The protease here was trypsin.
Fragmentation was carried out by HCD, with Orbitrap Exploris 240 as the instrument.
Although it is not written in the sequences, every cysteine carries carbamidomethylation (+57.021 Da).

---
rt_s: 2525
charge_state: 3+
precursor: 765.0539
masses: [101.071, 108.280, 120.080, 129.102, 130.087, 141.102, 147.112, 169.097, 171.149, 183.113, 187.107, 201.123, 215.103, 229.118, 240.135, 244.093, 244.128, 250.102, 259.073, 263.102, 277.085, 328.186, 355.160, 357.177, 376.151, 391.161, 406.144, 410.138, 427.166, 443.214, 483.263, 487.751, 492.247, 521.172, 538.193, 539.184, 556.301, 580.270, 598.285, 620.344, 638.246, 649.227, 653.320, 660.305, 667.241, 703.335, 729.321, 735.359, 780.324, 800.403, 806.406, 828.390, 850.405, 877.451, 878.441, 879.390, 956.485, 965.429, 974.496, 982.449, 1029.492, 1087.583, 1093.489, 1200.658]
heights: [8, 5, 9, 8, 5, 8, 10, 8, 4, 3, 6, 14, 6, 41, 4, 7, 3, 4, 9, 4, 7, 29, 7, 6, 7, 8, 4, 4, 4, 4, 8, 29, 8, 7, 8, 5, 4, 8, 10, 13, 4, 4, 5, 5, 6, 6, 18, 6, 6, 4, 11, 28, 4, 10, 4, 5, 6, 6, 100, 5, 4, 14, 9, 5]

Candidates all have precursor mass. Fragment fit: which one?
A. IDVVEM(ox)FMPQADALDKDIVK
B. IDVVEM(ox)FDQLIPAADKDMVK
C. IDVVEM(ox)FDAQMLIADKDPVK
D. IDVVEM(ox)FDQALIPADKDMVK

Answer: B (IDVVEM(ox)FDQLIPAADKDMVK). Matched b and y ion counts: 7 for A, 17 for B, 7 for C and 13 for D.

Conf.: high
Fragment assignments: imm. Q 101.071; imm. F 120.080; y1-H2O 129.102; y1-NH3 130.087; internal PA-CO 141.102; y1 147.112; internal PA 169.097; internal DV-CO 187.107; a2 201.123; internal DV 215.103; b2 229.118; internal PAA 240.135; internal DQ 244.093; internal DK 244.128; internal EM(ox)-H2O 259.073; internal FD 263.102; internal EM(ox) 277.085; b3 328.186; internal PAAD 355.160; internal DQL 357.177; internal VEM(ox) 376.151; internal FDQ 391.161; internal M(ox)FD 410.138; internal DVVE 443.214; y9²⁺ 487.751; y4 492.247; internal M(ox)FDQ 538.193; internal EM(ox)FD 539.184; b5 556.301; internal PAADKD 598.285; y5 620.344; b6 703.335; y6 735.359; y7 806.406; b7 850.405; y8 877.451; y9-H2O 956.485; b8 965.429; y9 974.496; b9-CH4SO 1029.492; y10 1087.583; b9 1093.489; y11 1200.658